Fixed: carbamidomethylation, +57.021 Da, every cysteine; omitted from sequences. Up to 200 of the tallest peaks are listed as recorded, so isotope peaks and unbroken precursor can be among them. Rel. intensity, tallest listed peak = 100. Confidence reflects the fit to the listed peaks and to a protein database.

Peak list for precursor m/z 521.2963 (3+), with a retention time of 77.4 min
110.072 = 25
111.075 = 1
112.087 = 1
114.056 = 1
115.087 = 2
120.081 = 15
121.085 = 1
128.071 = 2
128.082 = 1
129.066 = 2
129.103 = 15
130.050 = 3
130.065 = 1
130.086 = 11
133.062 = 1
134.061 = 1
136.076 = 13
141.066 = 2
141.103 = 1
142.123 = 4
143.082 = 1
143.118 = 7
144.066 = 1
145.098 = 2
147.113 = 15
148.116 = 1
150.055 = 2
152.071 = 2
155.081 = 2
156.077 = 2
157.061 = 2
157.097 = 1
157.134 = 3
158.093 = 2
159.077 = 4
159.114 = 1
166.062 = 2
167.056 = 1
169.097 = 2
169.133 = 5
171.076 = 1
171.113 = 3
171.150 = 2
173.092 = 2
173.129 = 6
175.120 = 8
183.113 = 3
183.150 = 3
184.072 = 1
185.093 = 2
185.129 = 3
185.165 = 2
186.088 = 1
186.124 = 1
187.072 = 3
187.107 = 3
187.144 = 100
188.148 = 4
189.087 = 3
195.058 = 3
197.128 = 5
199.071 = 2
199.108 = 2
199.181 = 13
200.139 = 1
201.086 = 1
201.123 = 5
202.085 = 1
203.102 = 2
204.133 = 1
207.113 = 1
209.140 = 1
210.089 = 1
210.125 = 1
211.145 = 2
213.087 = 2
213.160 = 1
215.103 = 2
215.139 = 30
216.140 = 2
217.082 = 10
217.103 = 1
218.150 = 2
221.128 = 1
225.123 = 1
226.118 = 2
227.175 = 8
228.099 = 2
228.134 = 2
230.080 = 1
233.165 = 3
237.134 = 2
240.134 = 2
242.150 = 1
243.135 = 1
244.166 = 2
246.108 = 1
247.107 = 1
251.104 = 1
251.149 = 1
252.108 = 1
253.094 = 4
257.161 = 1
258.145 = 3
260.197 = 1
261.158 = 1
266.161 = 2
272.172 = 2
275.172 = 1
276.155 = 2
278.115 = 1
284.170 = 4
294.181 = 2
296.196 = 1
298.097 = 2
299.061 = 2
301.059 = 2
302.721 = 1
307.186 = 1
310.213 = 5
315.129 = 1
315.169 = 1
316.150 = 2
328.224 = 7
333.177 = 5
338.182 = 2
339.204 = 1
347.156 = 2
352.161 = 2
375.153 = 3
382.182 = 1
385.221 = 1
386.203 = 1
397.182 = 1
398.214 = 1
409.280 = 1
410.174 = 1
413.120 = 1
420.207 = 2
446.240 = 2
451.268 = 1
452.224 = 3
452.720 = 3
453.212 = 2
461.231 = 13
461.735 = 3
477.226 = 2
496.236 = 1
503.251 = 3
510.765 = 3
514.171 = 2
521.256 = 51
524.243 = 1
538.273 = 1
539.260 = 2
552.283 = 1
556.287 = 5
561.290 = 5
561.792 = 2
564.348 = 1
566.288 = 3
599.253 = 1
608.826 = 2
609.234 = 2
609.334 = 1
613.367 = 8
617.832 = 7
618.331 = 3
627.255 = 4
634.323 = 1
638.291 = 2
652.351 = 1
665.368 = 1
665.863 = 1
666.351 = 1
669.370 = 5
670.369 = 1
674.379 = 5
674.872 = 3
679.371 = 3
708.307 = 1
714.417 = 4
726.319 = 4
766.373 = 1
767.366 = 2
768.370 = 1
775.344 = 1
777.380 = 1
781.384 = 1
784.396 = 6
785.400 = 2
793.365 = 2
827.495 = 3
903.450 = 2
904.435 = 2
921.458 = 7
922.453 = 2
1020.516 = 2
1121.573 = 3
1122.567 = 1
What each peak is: 110.072 (H immonium) | 111.075 (H immonium 13C) | 129.103 (y1-H2O) | 130.086 (y1-NH3) | 141.066 (int. GT-H2O) | 143.118 (int. IG-CO) | 147.113 (y1) | 148.116 (y1 13C) | 159.077 (int. GT) | 171.113 (int. IG) | 173.129 (int. TV-CO) | 183.113 (int. TV-H2O) | 187.144 (a2) | 188.148 (a2 13C) | 197.128 (b2-H2O) | 199.181 (int. II-CO) | 201.123 (int. TV) | 209.140 (int. VH-CO) | 215.139 (b2) | 216.140 (b2 13C) | 227.175 (int. II) | 237.134 (int. VH) | 252.108 (int. NH) | 253.094 (int. HD) | 266.161 (y2-H2O) | 284.170 (y2) | 310.213 (b3-H2O) | 328.224 (b3) | 338.182 (int. TVH) | 352.161 (int. VHD) | 386.203 (int. IGTN) | 398.214 (y3) | 451.268 (int. LTVH) | 452.224 (y8-H2O²⁺) | 452.720 (y8-NH3²⁺) | 453.212 (int. TVHD) | 461.231 (y8²⁺) | 461.735 (y8²⁺ 13C) | 510.765 (y9²⁺) | 538.273 (y5-H2O) | 539.260 (y5-NH3) | 552.283 (y10-H2O²⁺) | 556.287 (y5) | 561.290 (y10²⁺) | 561.792 (y10²⁺ 13C) | 608.826 (y11-H2O²⁺) | 617.832 (y11²⁺) | 618.331 (y11²⁺ 13C) | 665.368 (y12-H2O²⁺) | 665.863 (y12-NH3²⁺) | 669.370 (y6) | 670.369 (y6 13C) | 674.379 (y12²⁺) | 767.366 (y7-NH3) | 768.370 (y7-NH3 13C) | 784.396 (y7) | 785.400 (y7 13C) | 903.450 (y8-H2O) | 904.435 (y8-NH3) | 921.458 (y8) | 922.453 (y8 13C) | 1020.516 (y9) | 1121.573 (y10) | 1122.567 (y10 13C)
Candidates, best first: {"TIILTVHDIGTNHK": "near certain"}
Modifications: none; Molecular formula: C69H116N20O21; Monoisotopic mass: 1560.8624 Da; Error: +3.0 ppm; Share of listed intensity explained: 53%; Cleavages seen: 11 of 13; Protein match: Uncharacterized protein ZK1073.1 (ZK1073.1, O02485); Species: Caenorhabditis elegans

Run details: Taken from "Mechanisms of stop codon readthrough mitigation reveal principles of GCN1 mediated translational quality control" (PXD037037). Species listed for the study: Caenorhabditis elegans and Homo sapiens. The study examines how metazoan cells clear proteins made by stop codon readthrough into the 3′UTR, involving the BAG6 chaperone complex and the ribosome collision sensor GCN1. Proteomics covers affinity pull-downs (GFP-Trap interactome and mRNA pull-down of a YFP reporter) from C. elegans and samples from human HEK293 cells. Peptides were generated by digestion with trypsin. Instrument = Q Exactive HF; fragmentation = HCD.